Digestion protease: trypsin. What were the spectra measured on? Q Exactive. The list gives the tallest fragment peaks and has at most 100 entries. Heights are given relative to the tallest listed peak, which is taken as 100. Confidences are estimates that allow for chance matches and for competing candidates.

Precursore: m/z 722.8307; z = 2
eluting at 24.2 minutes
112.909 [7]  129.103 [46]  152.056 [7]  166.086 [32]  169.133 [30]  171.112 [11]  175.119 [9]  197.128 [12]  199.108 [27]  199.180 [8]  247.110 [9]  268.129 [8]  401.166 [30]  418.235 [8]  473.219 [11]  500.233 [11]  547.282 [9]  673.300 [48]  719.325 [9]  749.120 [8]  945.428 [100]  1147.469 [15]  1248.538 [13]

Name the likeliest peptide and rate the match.
VPTSDPEGDESVGR
Probability: 99%

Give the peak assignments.
169.133 = a2, 171.112 = internal PT-CO, 175.119 = y1, 197.128 = b2, 199.108 = internal PT, 401.166 = internal PTSD, 418.235 = y4, 473.219 = y9^2+, 500.233 = b5, 547.282 = y5, 673.300 = y13^2+, 719.325 = y7, 945.428 = y9, 1147.469 = y11, 1248.538 = y12